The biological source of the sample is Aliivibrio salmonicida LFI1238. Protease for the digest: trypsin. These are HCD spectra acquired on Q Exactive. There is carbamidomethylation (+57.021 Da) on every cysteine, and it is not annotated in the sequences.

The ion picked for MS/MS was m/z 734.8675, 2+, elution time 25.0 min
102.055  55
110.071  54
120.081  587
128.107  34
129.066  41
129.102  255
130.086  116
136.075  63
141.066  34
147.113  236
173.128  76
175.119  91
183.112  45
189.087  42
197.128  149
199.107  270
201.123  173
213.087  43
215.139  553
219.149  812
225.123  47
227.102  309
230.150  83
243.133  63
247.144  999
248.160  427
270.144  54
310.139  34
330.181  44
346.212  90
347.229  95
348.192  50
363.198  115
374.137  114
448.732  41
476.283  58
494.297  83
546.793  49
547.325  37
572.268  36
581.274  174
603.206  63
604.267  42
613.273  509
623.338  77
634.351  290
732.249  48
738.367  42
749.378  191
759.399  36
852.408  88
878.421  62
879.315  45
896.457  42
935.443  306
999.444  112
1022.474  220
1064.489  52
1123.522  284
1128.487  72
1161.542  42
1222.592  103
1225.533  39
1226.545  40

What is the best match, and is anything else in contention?
VFVTSGEN[+0.9840]SALSTR
Estimated probability: 99%

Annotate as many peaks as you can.
175.119 -> y1+, 363.198 -> y3+, 476.283 -> y4+, 634.351 -> y6+, 749.378 -> y7+, 878.421 -> y8+, 935.443 -> y9+, 1022.474 -> y10+, 1123.522 -> y11+, 1222.592 -> y12+, 247.144 -> b2+, 346.212 -> b3+, 219.149 -> a2+, 173.128 -> int(VT-CO), 183.112 -> int(VT-H2O), 189.087 -> int(TS), 201.123 -> int(VT), 330.181 -> int(FVT-H2O), 348.192 -> int(FVT), 102.055 -> imm E, 120.081 -> imm F

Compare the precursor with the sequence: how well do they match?
m/z (calc) = 734.8675; error = -0.1 ppm.